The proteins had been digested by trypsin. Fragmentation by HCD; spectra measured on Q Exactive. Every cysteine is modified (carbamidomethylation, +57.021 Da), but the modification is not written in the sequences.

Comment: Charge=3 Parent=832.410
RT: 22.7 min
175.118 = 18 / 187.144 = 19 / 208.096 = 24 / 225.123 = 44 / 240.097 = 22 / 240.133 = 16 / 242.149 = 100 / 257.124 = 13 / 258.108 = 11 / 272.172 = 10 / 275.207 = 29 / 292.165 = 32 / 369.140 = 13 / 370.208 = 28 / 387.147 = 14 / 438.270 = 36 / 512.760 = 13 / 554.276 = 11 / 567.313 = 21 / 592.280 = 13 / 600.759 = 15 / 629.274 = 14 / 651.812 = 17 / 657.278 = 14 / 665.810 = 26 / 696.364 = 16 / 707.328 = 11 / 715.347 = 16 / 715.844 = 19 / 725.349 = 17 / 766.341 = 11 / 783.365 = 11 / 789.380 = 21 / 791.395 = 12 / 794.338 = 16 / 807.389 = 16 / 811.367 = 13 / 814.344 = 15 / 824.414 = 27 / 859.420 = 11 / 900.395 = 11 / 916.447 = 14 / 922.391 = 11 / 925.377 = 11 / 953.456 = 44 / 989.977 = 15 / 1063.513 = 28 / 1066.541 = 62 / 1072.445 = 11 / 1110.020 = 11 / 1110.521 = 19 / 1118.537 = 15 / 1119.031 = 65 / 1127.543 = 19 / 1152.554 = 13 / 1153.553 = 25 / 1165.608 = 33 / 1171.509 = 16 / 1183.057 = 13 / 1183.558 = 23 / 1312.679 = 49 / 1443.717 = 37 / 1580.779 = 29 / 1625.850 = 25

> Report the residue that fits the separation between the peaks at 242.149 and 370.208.
That is a gap of 128.059, so it matches glutamine (Q) (residue mass 128.059).

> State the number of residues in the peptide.
The peptide is 19 residues long.

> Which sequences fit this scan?
LQQFFNHHMFVLEQEEYKK (confident, 99%)

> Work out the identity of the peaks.
b2-NH3 225.123, EQ-H2O internal 240.097, b2 242.149, QQ internal 257.124, EQ internal 258.108, y2 275.207, YK internal 292.165, b3 370.208, y3 438.270, y4 567.313, b9++ 592.280, b10++ 665.810, b11++ 715.347, b11++ 13C 715.844, y6-NH3 807.389, y6 824.414, y13++ 859.420, y14++ 916.447, y7 953.456, y15++ 989.977, y16++ 1063.513, y8 1066.541, y17-H2O++ 1118.537, y17-NH3++ 1119.031, y17++ 1127.543, y9 1165.608, y18-NH3++ 1183.057, y18-NH3++ 13C 1183.558, y10 1312.679, y11 1443.717, y12 1580.779